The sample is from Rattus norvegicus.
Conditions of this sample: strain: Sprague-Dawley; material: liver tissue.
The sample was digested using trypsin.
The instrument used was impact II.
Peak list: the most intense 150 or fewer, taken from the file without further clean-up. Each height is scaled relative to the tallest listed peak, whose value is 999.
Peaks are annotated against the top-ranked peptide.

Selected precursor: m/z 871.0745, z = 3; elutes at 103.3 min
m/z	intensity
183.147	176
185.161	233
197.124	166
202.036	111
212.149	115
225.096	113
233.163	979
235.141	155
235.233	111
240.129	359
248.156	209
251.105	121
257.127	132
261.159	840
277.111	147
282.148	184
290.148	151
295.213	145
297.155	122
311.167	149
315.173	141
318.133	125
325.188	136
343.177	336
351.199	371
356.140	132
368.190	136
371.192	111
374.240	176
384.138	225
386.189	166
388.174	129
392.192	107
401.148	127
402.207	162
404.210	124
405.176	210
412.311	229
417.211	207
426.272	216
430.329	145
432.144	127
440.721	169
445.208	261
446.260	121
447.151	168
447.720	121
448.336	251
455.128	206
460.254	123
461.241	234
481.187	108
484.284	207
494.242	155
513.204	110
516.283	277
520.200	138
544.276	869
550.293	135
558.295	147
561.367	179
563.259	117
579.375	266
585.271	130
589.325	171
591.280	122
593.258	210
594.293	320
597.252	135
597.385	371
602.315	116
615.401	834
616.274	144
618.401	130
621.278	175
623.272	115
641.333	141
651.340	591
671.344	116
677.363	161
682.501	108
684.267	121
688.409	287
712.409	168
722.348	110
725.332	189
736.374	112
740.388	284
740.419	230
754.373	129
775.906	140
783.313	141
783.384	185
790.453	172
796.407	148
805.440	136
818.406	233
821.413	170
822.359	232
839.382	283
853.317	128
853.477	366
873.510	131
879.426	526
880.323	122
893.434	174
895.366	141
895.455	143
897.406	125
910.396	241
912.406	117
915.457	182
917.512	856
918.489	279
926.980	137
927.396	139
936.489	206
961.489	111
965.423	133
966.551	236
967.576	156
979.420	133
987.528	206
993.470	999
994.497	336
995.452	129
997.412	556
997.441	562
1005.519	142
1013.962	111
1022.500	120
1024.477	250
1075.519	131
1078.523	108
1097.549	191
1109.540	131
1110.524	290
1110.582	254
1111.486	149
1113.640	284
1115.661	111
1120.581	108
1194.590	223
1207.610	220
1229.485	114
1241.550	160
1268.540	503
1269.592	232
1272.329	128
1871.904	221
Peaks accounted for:
y3+ 351.20
y5+ 594.29
y6+ 725.33
y7+ 839.38
y8+ 910.40
y9+ 997.44
y10+ 1110.52
y11+ 1241.55
y11++ 621.28
b4+ 426.27
b5+ 589.33
b6+ 688.41
b8+ 918.49
b9+ 1005.52
b11+ 1207.61
y7-NH3+ 822.36
y9-H2O+ 979.42
b9-H2O+ 987.53
ID: AILQYVTESMAYMLSANMDQGFK
Confidence: 99%
Molecular formula: C115H179N27O36S3
Calculated monoisotopic mass: 2610.2168 Da
Precursor error: -5.8 ppm
Protein: Very long-chain specific acyl-CoA dehydrogenase, mitochondrial (Acadvl, P45953)
Measured neutral mass: 2610.202 Da
Stretches of unproven order: A1-Q4, T7-E8, M10-A11, D19-Q20, G21-K23